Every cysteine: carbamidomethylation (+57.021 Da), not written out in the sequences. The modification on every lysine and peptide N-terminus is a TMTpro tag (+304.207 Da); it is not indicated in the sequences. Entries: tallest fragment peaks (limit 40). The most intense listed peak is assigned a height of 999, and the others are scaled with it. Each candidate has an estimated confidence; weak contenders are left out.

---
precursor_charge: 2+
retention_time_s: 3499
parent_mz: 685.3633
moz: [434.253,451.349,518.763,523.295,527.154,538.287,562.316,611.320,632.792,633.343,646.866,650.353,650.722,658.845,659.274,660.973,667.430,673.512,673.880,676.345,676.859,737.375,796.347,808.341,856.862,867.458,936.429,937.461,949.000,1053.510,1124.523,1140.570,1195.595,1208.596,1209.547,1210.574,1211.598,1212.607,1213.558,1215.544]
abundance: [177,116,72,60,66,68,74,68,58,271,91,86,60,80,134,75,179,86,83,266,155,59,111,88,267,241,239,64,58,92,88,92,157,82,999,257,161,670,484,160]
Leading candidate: EQAYAWAAR [99%]
Modified residues: only the fixed ones; Calculated mass: 1368.7111 Da; Intensity explained: 27%; Bonds covered: 7 of 8; From protein: enoyl-CoA hydratase (KY5_5599, A0A291QGH4); Order taken from the database: Y4-A5
Peak assignments:
633.343 → b3
676.345 → precursor-18^2+
867.458 → b5
936.429 → y8
434.253 → b1
1195.595 → b8
676.859 → precursor-17^2+
1053.510 → b6
1124.523 → b7
562.316 → b2
737.375 → y6

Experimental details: The origin of the sample is Streptomyces formicae. Recorded for this sample: material: whole-cell biomass; medium: SFM agar; time: 5 days growth. The peptides come from proteins digested with trypsin. Fragmentation by CID; spectra measured on Orbitrap Eclipse.